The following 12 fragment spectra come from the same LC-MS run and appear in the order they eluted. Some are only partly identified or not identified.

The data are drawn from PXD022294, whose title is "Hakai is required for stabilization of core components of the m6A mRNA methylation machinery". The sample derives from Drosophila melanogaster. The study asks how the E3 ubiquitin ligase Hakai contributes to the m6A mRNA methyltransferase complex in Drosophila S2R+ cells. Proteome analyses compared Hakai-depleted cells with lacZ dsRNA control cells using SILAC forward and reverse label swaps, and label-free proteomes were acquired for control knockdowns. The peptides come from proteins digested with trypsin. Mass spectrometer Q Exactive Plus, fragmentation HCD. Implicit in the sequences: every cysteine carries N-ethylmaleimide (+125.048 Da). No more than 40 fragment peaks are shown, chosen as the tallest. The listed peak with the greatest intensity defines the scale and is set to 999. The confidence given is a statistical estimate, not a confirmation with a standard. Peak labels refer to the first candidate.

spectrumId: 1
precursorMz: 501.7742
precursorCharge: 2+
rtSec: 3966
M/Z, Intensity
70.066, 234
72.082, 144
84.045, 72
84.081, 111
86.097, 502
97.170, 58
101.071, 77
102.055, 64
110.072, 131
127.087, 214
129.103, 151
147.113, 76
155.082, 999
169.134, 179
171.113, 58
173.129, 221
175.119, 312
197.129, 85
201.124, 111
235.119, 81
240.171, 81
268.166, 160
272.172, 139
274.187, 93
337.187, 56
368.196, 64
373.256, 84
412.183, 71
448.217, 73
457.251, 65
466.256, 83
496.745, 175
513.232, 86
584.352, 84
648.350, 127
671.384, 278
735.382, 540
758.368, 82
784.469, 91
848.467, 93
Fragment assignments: 175.12: y1, 274.19: y2, 373.26: y3, 648.35: y5, 735.38: y6, 368.20: y6++, 848.47: y7, 155.08: b2, 268.17: b3, 584.35: y5-CH4SO, 671.38: y6-CH4SO, 784.47: y7-CH4SO, 337.19: b4-H2O, 70.07: a1, 127.09: a2, 240.17: a3, 171.11: int. GL, 173.13: int. LS-CO, 201.12: int. LS, 72.08: imm(V), 84.05: imm(Q-NH3), 86.10: imm(L/I), 101.07: imm(Q)
First choice: (+26.02)-AGLSM(+15.99)QVVR, 85%
Mass error: +1.0 ppm

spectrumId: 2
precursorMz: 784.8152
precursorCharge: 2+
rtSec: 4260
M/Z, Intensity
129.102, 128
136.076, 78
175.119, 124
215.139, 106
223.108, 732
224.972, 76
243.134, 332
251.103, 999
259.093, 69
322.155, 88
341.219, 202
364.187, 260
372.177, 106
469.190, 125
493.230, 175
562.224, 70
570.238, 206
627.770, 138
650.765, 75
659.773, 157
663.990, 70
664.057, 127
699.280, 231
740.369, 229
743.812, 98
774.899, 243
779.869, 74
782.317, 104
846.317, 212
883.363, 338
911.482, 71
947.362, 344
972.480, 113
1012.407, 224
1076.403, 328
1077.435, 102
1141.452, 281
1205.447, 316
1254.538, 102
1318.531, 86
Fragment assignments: 175.12: y1, 469.19: y3, 570.24: y4, 699.28: y5, 846.32: y6, 947.36: y7, 1076.40: y8, 1205.45: y9, 1318.53: y10, 659.77: y10++, 251.10: b2, 364.19: b3, 493.23: b4, 782.32: y6-CH4SO, 883.36: y7-CH4SO, 1012.41: y8-CH4SO, 1141.45: y9-CH4SO, 1254.54: y10-CH4SO, 627.77: y10-CH4SO++, 650.77: y10-H2O++, 223.11: a2, 215.14: int. LE-CO, 243.13: int. LE, 259.09: int. EE, 372.18: int. LEE, 136.08: imm(Y)
First choice: SYLEETM(+15.99)ETMM(+31.99)R, 50%; or SYLEETM(+15.99)ETM(+31.99)MR, 35%
Too few site-determining ions to place the modification firmly.

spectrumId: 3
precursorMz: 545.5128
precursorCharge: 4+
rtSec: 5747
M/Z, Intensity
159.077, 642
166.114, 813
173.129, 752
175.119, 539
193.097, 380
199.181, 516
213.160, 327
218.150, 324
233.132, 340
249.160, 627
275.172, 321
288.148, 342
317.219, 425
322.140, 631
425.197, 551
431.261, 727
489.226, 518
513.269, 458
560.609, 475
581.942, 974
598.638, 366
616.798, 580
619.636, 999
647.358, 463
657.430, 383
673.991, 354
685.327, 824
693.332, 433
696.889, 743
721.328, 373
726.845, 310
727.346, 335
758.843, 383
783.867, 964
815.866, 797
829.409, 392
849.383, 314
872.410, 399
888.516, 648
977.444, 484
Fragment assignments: 175.12: y1, 166.11: y2++, 288.15: y4++, 616.80: y10++, 685.33: y11++, 758.84: y12++, 815.87: y13++, 872.41: y14++, 581.94: y14+++, 619.64: y15+++, 673.99: y16+++, 159.08: b2, 322.14: b3, 726.85: y12-CH4SO++, 783.87: y13-CH4SO++, 727.35: y12-CH4SO++ 13C
First choice: TGYLINM(+15.99)HSNEVLDEDRR at M+1, 98%

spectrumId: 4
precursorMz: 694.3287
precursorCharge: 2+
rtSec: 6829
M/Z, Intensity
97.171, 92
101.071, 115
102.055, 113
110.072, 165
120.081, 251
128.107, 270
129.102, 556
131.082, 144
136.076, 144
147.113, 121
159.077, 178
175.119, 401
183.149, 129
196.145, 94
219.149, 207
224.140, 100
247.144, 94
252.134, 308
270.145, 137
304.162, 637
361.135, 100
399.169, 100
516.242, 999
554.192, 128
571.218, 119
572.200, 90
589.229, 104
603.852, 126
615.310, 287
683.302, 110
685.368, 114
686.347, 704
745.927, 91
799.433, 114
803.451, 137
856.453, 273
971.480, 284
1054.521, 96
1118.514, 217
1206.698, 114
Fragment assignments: 175.12: y1, 304.16: y2, 516.24: y4, 615.31: y5, 686.35: y6, 799.43: y7, 856.45: y8, 971.48: y9, 1118.51: y10, 270.15: b2, 589.23: b5, 1054.52: y10-CH4SO, 252.13: b2-H2O, 399.17: b3-H2O, 571.22: b5-H2O, 572.20: b5-NH3, 128.11: a1, 102.06: imm(E)
First choice: (+42.01)-INM(+15.99)DGIAVPDER, 60%

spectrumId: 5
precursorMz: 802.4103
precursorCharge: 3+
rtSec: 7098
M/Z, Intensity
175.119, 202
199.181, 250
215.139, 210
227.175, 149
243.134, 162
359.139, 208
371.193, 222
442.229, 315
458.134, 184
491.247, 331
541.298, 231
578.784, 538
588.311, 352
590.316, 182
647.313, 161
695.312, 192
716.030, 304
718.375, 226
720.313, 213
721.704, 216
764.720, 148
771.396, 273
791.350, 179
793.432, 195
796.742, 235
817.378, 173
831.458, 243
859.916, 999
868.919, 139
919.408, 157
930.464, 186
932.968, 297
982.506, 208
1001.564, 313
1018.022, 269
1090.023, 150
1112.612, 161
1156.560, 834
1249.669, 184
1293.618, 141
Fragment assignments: 175.12: y1, 588.31: y6, 817.38: y8, 930.46: y9, 1156.56: y11, 578.78: y11++, 1293.62: y12, 647.31: y12++, 868.92: y15++, 932.97: y16++, 982.51: y17++, 1018.02: y18++, 721.70: y19+++, 764.72: y20+++, 243.13: b2, 371.19: b3, 442.23: b4, 541.30: b5, 1112.61: b9, 1249.67: b10, 859.92: y15-H2O++, 215.14: a2, 796.74: precursor-NH3+++
First choice: LEQAVKW(+15.99)LQHPEINDGGLGER, 70%

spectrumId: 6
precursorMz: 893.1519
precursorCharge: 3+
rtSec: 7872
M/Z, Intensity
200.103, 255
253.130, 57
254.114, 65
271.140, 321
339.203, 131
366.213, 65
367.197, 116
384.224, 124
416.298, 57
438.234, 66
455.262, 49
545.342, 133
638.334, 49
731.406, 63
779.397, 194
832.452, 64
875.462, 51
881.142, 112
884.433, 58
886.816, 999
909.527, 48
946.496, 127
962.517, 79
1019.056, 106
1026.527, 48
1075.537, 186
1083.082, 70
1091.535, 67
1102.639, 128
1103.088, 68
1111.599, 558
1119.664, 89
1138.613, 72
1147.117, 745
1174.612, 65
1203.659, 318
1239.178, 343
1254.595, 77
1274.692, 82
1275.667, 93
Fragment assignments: 416.30: y3, 545.34: y4, 731.41: y6, 832.45: y7, 946.50: y8, 1075.54: y9, 1174.61: y10, 638.33: y11++, 779.40: y14++, 962.52: y17++, 1019.06: y18++, 1083.08: y19++, 1111.60: y20++, 1147.12: y21++, 1203.66: y22++, 1239.18: y23++, 1274.69: y24++, 200.10: b2, 271.14: b3, 384.22: b4, 455.26: b5, 909.53: b9, 1119.66: b11, 875.46: y16-H2O++, 1103.09: y20-NH3++, 1138.61: y21-NH3++, 253.13: b3-H2O, 254.11: b3-NH3, 367.20: b4-NH3, 438.23: b5-NH3, 1102.64: b11-NH3, 886.82: precursor-H2O+++
First choice: QAAIAGQLRPLPGQTVENTADELRK at M+1, 99%

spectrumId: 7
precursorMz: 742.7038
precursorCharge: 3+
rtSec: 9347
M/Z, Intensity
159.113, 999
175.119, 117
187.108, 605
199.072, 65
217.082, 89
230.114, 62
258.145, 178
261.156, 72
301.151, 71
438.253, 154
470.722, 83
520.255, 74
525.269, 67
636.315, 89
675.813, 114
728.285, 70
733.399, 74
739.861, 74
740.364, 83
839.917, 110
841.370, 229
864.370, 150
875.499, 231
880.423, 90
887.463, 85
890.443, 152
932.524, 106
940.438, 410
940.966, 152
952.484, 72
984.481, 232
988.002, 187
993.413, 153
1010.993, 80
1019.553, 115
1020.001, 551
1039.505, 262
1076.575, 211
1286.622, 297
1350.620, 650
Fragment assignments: 175.12: y1, 636.32: y5, 864.37: y6, 993.41: y7, 1350.62: y10, 675.81: y10++, 739.86: y11++, 839.92: y13++, 890.44: y14++, 940.97: y15++, 984.48: y16++, 1020.00: y17++, 187.11: b2, 258.15: b3, 1286.62: y10-CH4SO, 952.48: y16-CH4SO++, 988.00: y17-CH4SO++, 1010.99: y17-H2O++, 159.11: a2, 740.36: y11++ 13C
First choice: SVASTTSLKPFIECSM(+15.99)VQR at M+1, 99%

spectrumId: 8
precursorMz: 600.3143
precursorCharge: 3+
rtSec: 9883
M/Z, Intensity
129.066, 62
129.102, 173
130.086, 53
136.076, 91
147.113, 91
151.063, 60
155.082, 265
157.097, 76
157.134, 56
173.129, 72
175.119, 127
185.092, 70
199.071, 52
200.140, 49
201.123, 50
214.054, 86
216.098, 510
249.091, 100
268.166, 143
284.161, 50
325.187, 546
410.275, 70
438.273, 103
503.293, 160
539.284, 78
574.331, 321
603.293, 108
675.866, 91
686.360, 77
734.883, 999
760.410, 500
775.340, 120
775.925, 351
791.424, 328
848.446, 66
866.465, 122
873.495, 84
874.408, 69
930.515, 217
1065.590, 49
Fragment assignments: 175.12: y1, 603.29: y4, 775.34: y6, 874.41: y7, 686.36: y11++, 734.88: y12++, 791.42: y13++, 848.45: y14++, 216.10: b2, 199.07: b2-NH3, 503.29: b9-NH3++, 325.19: int. NLP
First choice: TNLPVRLEVGDCSLR at M+2, 90%

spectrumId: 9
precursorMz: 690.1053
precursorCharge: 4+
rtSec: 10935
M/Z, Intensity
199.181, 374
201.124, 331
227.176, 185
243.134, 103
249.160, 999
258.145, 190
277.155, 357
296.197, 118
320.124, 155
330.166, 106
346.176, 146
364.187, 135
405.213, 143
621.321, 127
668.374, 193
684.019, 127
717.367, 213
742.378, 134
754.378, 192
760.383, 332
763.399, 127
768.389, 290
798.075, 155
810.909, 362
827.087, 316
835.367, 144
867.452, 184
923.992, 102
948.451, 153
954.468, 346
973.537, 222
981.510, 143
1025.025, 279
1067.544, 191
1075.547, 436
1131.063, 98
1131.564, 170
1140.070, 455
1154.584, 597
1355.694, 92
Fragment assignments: 1355.69: y10, 742.38: y11++, 810.91: y12++, 867.45: y13++, 923.99: y14++, 981.51: y15++, 1025.03: y16++, 1075.55: y17++, 717.37: y17+++, 1140.07: y18++, 760.38: y18+++, 798.08: y19+++, 827.09: y20+++, 277.16: b2, 364.19: b3, 258.15: y2-NH3, 1131.06: y18-H2O++, 1131.56: y18-NH3++, 346.18: b3-H2O, 249.16: a2, 199.18: int. LI-CO, 201.12: int. SL, 227.18: int. LI, 243.13: int. LE, 330.17: int. SLE
First choice: LYSLETSDLIHQYYLERLENQK at M+2, 99%

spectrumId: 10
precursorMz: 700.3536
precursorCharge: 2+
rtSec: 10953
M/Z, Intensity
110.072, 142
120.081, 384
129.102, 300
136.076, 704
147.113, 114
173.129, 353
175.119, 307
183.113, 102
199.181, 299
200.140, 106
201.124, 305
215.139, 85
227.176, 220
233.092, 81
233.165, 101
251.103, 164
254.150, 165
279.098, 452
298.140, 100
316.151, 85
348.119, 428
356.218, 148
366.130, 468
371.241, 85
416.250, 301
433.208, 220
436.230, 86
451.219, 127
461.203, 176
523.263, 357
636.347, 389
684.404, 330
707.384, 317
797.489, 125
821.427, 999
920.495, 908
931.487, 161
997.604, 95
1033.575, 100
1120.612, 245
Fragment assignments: 175.12: y1, 436.23: y3, 523.26: y4, 636.35: y5, 707.38: y6, 821.43: y7, 920.50: y8, 1033.58: y9, 1120.61: y10, 279.10: b2, 366.13: b3, 348.12: b3-H2O, 461.20: b4-H2O, 251.10: a2, 173.13: int. SI-CO, 183.11: int. SI-H2O, 201.12: int. SI, 298.14: int. DSI-H2O, 316.15: int. DSI, 120.08: imm(F), 136.08: imm(Y)
First choice: YDSIVNALSNFR at M+1, 99%

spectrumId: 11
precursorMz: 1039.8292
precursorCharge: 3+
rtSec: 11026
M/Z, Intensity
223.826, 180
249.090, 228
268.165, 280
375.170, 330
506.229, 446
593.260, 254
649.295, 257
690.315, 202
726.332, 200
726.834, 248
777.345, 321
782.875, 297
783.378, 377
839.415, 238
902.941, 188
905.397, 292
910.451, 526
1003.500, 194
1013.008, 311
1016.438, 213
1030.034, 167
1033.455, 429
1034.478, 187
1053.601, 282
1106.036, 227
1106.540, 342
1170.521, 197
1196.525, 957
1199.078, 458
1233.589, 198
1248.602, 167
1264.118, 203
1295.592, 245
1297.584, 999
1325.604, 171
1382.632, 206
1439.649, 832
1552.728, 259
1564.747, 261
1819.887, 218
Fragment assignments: 375.17: y2, 690.32: y5, 777.35: y6, 905.40: y7, 1033.46: y8, 1196.53: y9, 1295.59: y10, 1382.63: y11, 1439.65: y12, 1552.73: y13, 1819.89: y16, 910.45: y16++, 249.09: b2, 1297.58: b11, 649.30: b11++, 726.33: b13++, 1564.75: b14, 782.88: b14++, 839.42: b15++, 1106.54: b20++, 1016.44: y8-NH3, 1233.59: b11-CH4SO, 268.17: int. PGL, 726.83: b13++ 13C, 783.38: b14++ 13C
First choice: M(+15.99)TNDLLQQHAEPGLLGSVYQQSTDVCK at M+1, 98%

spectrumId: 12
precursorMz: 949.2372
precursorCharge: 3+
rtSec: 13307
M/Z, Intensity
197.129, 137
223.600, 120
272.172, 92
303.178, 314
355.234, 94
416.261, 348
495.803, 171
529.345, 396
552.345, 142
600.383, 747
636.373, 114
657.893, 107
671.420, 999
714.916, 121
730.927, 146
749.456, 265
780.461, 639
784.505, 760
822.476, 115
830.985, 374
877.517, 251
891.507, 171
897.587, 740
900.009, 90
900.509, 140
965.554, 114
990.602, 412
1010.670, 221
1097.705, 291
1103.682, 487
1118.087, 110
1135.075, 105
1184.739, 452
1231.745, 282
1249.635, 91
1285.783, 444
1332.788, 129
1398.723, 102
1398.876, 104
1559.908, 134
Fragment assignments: 303.18: y2, 416.26: y3, 529.35: y4, 600.38: y5, 671.42: y6, 784.51: y7, 897.59: y8, 1010.67: y9, 1097.71: y10, 1184.74: y11, 1285.78: y12, 1398.88: y13, 197.13: b2, 636.37: b7, 749.46: b8, 877.52: b9, 990.60: b10, 1103.68: b11, 1231.75: b12, 1332.79: b13, 1559.91: b15, 355.23: int. LLQ
First choice: VPPTGALLQLLQTNLTSSLLLAALLQR at M+1, 98%